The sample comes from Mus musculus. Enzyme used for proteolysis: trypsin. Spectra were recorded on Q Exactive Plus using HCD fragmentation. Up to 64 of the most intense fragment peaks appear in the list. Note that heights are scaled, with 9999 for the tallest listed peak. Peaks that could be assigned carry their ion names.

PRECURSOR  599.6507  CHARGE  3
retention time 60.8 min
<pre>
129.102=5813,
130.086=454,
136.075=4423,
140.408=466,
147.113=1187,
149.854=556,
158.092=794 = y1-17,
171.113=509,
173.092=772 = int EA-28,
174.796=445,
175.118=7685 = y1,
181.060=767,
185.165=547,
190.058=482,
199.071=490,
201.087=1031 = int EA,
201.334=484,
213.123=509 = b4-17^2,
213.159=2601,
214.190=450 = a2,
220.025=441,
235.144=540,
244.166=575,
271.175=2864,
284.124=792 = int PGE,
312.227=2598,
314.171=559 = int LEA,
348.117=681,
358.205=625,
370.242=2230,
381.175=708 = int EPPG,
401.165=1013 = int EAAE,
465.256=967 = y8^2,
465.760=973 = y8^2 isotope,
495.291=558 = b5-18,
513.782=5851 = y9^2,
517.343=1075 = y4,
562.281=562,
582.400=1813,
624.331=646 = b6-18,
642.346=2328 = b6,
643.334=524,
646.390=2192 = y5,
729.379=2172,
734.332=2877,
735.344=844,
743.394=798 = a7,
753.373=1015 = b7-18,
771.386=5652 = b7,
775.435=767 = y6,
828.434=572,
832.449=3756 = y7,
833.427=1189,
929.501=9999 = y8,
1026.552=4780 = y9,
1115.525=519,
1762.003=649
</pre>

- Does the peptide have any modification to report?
  No modifications to list.

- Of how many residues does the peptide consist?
  The peptide is 16 residues long.

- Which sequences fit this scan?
  - KLEAAEEPPGEELTKR, probability 99%

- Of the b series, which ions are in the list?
  b6 and b7.

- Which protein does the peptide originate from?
  Cryptochrome-2 (Cry2, Q9R194), residues 561 to 576.

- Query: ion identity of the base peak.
  m/z 929.501 represents y8, namely the last 8 residues (PGEELTKR), charge 1+.